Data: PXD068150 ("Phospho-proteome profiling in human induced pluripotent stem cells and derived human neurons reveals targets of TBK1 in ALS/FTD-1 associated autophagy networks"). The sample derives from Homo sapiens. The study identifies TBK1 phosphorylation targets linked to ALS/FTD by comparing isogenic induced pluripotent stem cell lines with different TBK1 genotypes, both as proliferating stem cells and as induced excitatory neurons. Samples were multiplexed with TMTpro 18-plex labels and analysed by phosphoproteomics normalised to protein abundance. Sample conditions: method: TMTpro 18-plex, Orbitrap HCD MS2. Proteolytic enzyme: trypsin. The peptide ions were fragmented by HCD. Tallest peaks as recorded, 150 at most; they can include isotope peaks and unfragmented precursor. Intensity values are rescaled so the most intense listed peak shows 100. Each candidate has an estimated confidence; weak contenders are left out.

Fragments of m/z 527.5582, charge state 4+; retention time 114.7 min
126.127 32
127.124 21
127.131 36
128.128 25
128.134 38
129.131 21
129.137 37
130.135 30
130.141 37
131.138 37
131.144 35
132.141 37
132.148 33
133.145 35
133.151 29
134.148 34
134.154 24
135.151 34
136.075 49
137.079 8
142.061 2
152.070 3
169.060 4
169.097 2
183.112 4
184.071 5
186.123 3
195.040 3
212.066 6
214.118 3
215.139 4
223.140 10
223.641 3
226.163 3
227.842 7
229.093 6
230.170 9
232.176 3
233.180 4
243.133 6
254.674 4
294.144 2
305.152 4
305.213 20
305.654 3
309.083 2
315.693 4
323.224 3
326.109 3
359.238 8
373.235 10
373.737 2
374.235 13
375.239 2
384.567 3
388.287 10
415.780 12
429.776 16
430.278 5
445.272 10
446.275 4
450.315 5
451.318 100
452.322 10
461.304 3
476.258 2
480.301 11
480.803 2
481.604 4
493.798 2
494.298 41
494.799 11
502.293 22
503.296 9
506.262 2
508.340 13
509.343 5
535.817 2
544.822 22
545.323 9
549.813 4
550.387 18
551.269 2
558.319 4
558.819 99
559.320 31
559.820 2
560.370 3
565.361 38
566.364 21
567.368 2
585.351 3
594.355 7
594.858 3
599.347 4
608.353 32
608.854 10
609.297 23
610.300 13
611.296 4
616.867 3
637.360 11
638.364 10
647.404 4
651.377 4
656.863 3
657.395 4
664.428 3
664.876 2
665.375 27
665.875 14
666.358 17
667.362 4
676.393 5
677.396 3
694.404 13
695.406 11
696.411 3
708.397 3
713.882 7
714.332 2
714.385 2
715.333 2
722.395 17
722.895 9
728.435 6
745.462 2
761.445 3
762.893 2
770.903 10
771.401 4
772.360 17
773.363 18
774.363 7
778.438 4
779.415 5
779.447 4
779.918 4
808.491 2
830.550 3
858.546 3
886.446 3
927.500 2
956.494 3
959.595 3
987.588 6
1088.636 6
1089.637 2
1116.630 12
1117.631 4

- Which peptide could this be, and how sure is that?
  (+304.21)-RVNAIEEVNNNVK(+304.21)
P(correct): 99%

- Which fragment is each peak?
  tag reporter 126.127 | tag reporter 127.124 | tag reporter 127.131 | tag reporter 128.128 | tag reporter 128.134 | tag reporter 129.131 | tag reporter 129.137 | tag reporter 130.135 | tag reporter 130.141 | tag reporter 131.138 | tag reporter 131.144 | tag reporter 132.141 | tag reporter 132.148 | tag reporter 133.145 | tag reporter 133.151 | tag reporter 134.148 | tag reporter 134.154 | tag reporter 135.151 | int(VN-CO) 186.123 | int(VN) 214.118 | int(IE-CO) 215.139 | y1++ 226.163 | int(NN) 229.093 | int(IE) 243.133 | tag ion 305.213 | b4++ 373.235 | b4++ isotope 373.737 | b5++ 429.776 | b5++ isotope 430.278 | y1+ 451.318 | y1+ isotope 452.322 | b6++ 494.298 | b6++ isotope 494.799 | b7-H2O++ 549.813 | y2+ 550.387 | b7++ 558.819 | b7++ isotope 559.320 | b7++ 2nd isotope 559.820 | b8-H2O++ 599.347 | b8++ 608.353 | b8++ isotope 608.854 | y3-NH3+ 647.404 | b9-NH3++ 656.863 | b3-NH3+ 657.395 | y3+ 664.428 | b9++ 665.375 | b9++ isotope 665.875 | y10-H2O++ 708.397 | b10-NH3++ 713.882 | b10-NH3++ isotope 714.385 | b10++ 722.395 | b10++ isotope 722.895 | b4-NH3+ 728.435 | b4+ 745.462 | y4-NH3+ 761.445 | b11-NH3++ 770.903 | b11-NH3++ isotope 771.401 | b11++ 779.415 | b11++ isotope 779.918 | a5+ 830.550 | b5+ 858.546 | a6+ 959.595 | b6+ 987.588 | a7+ 1088.636 | a7+ isotope 1089.637 | b7+ 1116.630 | b7+ isotope 1117.631

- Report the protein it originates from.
  ADP-ribosylation factor-binding protein GGA1 (GGA1, Q9UJY5), residues 214 to 226.

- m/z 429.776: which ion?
  For m/z 429.776, the assignment is b5++: the first 5 residues (RVNAI), charge 2+.

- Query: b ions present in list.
  b4, b5, b6, b7, b8, b9, b10 and b11.

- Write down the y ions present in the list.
  y1, y2 and y3.